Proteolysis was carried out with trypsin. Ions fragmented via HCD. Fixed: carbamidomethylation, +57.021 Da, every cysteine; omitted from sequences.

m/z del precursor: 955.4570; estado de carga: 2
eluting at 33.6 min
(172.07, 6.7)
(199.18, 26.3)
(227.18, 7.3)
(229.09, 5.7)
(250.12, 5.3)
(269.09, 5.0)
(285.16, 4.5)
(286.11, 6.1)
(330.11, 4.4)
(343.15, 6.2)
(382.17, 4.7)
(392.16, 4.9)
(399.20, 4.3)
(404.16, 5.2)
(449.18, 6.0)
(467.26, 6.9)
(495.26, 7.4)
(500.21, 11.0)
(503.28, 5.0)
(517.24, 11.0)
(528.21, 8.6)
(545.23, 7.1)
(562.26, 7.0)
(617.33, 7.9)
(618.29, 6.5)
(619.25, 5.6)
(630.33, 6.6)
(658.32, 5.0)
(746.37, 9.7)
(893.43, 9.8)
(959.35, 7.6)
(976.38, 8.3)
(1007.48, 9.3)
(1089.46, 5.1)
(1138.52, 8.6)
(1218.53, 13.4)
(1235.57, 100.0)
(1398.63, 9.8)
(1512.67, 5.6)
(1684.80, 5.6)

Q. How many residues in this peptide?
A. Its length is 16 residues.

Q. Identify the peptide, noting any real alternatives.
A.
1. LIGNNYPMNFENNEIK	confident

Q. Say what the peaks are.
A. 172.07: int GN; 199.18: a2; 227.18: b2; 229.09: int NN; 285.16: int IGN; 286.11: int GNN; 343.15: int PMN; 392.16: int NNY; 399.20: int IGNN; 449.18: int GNNY; 495.26: b5-NH3; 503.28: y4; 617.33: y5; 618.29: y10++; 619.25: int PMNFE; 658.32: b6-NH3; 746.37: y6; 893.43: y7; 1007.48: y8; 1138.52: y9; 1218.53: y10-NH3; 1235.57: y10; 1398.63: y11; 1512.67: y12

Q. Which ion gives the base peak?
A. The peak at m/z 1235.57 is assigned to y10, which represents the last 10 residues (PMNFENNEIK), charge 1+.

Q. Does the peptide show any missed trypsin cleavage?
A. Zero.

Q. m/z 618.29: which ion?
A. m/z 618.29: y10++, the last 10 residues (PMNFENNEIK), charge 2+.

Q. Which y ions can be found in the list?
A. y4, y5, y6, y7, y8, y9, y10, y11 and y12.